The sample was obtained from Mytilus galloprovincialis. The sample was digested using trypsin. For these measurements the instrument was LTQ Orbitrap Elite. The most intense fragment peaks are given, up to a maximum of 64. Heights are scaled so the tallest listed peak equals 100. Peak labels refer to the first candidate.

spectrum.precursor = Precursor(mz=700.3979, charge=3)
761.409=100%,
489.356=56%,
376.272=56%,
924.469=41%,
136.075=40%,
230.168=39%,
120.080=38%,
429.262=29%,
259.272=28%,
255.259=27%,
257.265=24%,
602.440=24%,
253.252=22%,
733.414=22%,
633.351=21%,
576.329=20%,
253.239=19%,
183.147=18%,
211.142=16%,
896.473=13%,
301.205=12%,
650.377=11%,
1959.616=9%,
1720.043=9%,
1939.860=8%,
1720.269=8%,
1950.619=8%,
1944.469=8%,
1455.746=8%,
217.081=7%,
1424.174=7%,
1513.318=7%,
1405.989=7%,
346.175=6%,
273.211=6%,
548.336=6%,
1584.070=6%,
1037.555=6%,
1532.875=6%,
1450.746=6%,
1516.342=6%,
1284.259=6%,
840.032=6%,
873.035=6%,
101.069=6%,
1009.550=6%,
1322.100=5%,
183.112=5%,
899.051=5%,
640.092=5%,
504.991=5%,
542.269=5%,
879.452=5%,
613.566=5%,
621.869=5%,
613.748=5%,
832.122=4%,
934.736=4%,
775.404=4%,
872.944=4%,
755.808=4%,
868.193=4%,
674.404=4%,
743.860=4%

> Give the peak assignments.
376.272 [y1 +K[+229.1629]] | 489.356 [y2 +I] | 602.440 [y3 +L] | 301.205 [b1 +[+229.1629]-A] | 429.262 [b2 +Q] | 576.329 [b3 +F] | 633.351 [b4 +G] | 761.409 [b5 +Q] | 924.469 [b6 +Y] | 1037.555 [b7 +L] | 273.211 [a1] | 548.336 [a3] | 733.414 [a5] | 896.473 [a6] | 183.147 [int(PL-CO)] | 211.142 [int(PL)] | 217.081 [int(SE)] | 101.069 [imm. Q] | 120.080 [imm. F] | 136.075 [imm. Y] | 230.168 [intact tag]

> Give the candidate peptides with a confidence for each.
[+229.1629]-AQFGQYLSEFPLIK[+229.1629]
Chance of being right: 0.99

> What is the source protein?
Acyl-CoA dehydrogenase family member 9 (MGAL_10B005387, A0A8B6GUY1), residues 357 to 370.